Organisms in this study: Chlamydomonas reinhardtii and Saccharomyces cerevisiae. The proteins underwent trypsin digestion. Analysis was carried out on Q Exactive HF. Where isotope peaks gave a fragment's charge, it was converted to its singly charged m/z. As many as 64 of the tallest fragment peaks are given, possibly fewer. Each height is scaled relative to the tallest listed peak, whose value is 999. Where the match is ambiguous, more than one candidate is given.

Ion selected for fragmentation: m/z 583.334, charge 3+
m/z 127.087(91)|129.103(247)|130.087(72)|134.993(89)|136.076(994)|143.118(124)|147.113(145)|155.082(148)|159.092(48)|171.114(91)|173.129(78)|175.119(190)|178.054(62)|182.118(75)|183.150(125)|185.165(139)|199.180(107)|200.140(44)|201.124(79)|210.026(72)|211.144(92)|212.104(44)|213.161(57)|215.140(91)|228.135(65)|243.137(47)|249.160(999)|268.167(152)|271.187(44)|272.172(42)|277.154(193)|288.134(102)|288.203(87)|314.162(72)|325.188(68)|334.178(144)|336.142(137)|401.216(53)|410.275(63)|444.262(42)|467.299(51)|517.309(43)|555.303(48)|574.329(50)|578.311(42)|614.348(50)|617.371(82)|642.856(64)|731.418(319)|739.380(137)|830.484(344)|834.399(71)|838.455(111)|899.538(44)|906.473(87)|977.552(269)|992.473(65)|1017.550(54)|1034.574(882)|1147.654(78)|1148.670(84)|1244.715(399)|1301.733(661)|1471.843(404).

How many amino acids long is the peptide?
The peptide has 16 residues.

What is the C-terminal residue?
That is lysine (K).

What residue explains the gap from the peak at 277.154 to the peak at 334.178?
For a gap of 57.024, the match is glycine (G), with residue mass 57.021.

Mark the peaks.
127.09 [int(GP-CO)]; 129.10 [y1-H2O]; 130.09 [y1-NH3]; 136.08 [immonium Y]; 143.12 [int(IG-CO)]; 147.11 [y1]; 155.08 [int(GP)]; 171.11 [int(IG)]; 173.13 [int(SL-CO)]; 183.15 [int(PL-CO)]; 200.14 [y3-NH3(2+)]; 201.12 [int(SL)]; 211.14 [int(PL)]; 228.14 [int(GLG)]; 249.16 [a2]; 268.17 [int(LGP)]; 277.15 [b2]; 325.19 [int(GLGP)]; 334.18 [b3]; 574.33 [y10(2+)]; 614.35 [y11-NH3(2+)]; 617.37 [y5]; 642.86 [y12-NH3(2+)]; 731.42 [y6]; 830.48 [y7]; 977.55 [y8]; 1017.55 [y9-NH3]; 1034.57 [y9]; 1147.65 [y10]; 1244.72 [y11]; 1301.73 [y12]; 1471.84 [y14]

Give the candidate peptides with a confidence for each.
YIGLGPLGFVNNSLRK, probability 99%

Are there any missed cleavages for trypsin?
1 altogether: after R15.

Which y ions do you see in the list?
y1, y5, y6, y7, y8, y9, y10, y11, y12 and y14.

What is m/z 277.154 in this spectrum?
Assignment for m/z 277.154: b2, i.e. the first 2 residues (YI), charge 1+.

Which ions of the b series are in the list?
b2 and b3.